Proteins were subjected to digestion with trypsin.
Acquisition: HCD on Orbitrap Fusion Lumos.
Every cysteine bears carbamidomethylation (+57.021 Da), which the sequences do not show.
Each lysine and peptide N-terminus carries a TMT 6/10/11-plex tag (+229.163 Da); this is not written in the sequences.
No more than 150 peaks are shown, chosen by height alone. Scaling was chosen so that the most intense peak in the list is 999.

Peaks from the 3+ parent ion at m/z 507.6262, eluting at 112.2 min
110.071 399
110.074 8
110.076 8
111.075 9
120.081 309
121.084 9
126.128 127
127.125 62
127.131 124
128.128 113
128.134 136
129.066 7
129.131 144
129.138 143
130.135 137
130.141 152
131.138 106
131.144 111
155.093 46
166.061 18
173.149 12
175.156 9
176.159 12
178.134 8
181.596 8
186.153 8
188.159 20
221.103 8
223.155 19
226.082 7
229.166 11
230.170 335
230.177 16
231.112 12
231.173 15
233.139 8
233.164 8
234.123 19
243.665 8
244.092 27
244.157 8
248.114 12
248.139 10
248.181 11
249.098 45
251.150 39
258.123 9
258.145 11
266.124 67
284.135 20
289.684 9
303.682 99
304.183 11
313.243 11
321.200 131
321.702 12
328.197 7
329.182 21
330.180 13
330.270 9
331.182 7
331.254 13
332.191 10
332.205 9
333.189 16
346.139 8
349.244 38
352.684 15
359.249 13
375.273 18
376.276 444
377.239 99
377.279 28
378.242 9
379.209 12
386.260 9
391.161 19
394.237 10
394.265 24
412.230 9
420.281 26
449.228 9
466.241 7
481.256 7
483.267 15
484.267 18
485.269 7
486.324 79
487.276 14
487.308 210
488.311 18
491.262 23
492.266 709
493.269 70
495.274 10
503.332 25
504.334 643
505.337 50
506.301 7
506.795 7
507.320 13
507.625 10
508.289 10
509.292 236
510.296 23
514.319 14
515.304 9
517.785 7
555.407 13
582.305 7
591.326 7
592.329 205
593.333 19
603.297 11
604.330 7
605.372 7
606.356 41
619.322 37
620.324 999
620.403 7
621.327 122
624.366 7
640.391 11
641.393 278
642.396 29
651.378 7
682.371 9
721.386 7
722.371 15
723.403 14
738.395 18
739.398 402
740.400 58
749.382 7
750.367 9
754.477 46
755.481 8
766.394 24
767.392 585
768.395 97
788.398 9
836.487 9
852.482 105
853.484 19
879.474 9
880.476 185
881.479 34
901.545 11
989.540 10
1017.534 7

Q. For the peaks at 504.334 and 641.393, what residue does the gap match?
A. A residue mass of 137.059, that of histidine (H), matches the observed gap of 137.059.

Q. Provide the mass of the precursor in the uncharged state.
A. With 1.00728 as the proton mass, (m/z − 1.00728) × 3 = 1519.857 Da.

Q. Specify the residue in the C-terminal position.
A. K = lysine.

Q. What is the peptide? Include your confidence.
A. FDQFLHQK
Est. probability: 99%
Other contenders: none found

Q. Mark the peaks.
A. 110.071 = imm(H), 111.075 = imm(H) isotope, 120.081 = imm(F), 121.084 = imm(F) isotope, 126.128 = tag reporter, 127.125 = tag reporter, 127.131 = tag reporter, 128.128 = tag reporter, 128.134 = tag reporter, 129.131 = tag reporter, 129.138 = tag reporter, 130.135 = tag reporter, 130.141 = tag reporter, 131.138 = tag reporter, 131.144 = tag reporter, 223.155 = int. LH-CO, 230.170 = whole tag, 231.173 = whole tag isotope, 244.092 = int. DQ, 244.157 = y2-NH3++, 251.150 = int. LH, 266.124 = int. HQ, 321.200 = y3++, 321.702 = y3++ isotope, 349.244 = a1, 359.249 = y1-NH3, 376.276 = y1, 377.239 = b1, 377.279 = y1 isotope, 378.242 = b1 isotope, 379.209 = int. LHQ, 391.161 = int. DQF, 486.324 = y2-H2O, 487.308 = y2-NH3, 488.311 = y2-NH3 isotope, 492.266 = b2, 493.269 = b2 isotope, 504.334 = y2, 505.337 = y2 isotope, 507.625 = precursor+++, 515.304 = y6++, 592.329 = a3, 593.333 = a3 isotope, 603.297 = b3-NH3, 620.324 = b3, 621.327 = b3 isotope, 624.366 = y3-NH3, 641.393 = y3, 642.396 = y3 isotope, 739.398 = a4, 740.400 = a4 isotope, 749.382 = b4-H2O, 750.367 = b4-NH3, 754.477 = y4, 755.481 = y4 isotope, 767.392 = b4, 768.395 = b4 isotope, 852.482 = a5, 853.484 = a5 isotope, 880.476 = b5, 881.479 = b5 isotope, 901.545 = y5, 989.540 = a6, 1017.534 = b6

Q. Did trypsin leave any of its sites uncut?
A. There are none.